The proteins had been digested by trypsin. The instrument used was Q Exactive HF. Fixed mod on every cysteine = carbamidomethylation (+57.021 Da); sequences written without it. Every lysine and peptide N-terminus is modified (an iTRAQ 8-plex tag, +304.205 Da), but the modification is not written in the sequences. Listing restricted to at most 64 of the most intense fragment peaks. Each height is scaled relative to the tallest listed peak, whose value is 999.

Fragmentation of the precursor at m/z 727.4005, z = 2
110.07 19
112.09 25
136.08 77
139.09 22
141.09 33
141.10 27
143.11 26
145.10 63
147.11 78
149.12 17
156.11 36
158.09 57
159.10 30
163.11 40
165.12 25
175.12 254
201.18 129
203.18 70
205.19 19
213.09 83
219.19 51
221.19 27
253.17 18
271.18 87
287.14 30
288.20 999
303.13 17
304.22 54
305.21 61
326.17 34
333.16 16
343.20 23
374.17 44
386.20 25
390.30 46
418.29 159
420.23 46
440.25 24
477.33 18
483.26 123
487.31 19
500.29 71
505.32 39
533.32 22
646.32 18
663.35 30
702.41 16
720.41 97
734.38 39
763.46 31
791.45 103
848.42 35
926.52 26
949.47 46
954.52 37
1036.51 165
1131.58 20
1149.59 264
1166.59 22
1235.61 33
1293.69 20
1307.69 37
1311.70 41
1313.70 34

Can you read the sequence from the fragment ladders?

Converting the precursor at m/z 727.4005 (2+) to neutral mass gives 1452.786 Da.

In the y series, reading runs from the C-terminus and begins at water plus a proton (19.018):
y1 175.12: +156.10 = R
y2 288.20: +113.08 = L/I
y4 500.29: +212.09 = a gap consistent with D + P
y5 663.35: +163.06 = Y
y6 734.38: +71.03 = A
y7 848.42: +114.04 = N
y8 949.47: +101.05 = T
y9 1036.51: +87.04 = S
Intact peptide (MH+) less the final y ion: 417.28 = L/I with the terminal +304.21

b series, read from the N-terminus, starting from a proton (1.007):
b1 418.29: +417.28 = L/I with the terminal +304.21
b2 505.32: +87.03 = S
b4 720.41: +215.09 = a gap consistent with N + T, or Q + S
b5 791.45: +71.04 = A
b6 954.52: +163.07 = Y
b8 1166.59: +212.07 = a gap consistent with D + P
The last b ion falls 269.19 short of MH+ minus water, which corresponds to a gap consistent with L/I + R

Partial sequence: LSTNAY[gap 212.07]LR. Mass does not tell L from I, so L stands for either.

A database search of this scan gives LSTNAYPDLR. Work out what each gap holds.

212.07: PD, 212.080 by calculation
Calculated mass 1452.788 Da; observed 1452.786 Da.

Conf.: firm, 99%
Identified fragments:
* 112.09 = immonium R-NH3
* 136.08 = immonium Y
* 158.09 = y1-NH3
* 175.12 = y1
* 213.09 = int PD
* 271.18 = y2-NH3
* 288.20 = y2
* 303.13 = int STN
* 326.17 = int PDL
* 374.17 = int STNA
* 386.20 = y3-NH3
* 390.30 = a1
* 418.29 = b1
* 477.33 = a2
* 483.26 = y4-NH3
* 487.31 = b2-H2O
* 500.29 = y4
* 505.32 = b2
* 646.32 = y5-NH3
* 663.35 = y5
* 702.41 = b4-H2O
* 720.41 = b4
* 734.38 = y6
* 763.46 = a5
* 791.45 = b5
* 848.42 = y7
* 926.52 = a6
* 949.47 = y8
* 954.52 = b6
* 1036.51 = y9
* 1166.59 = b8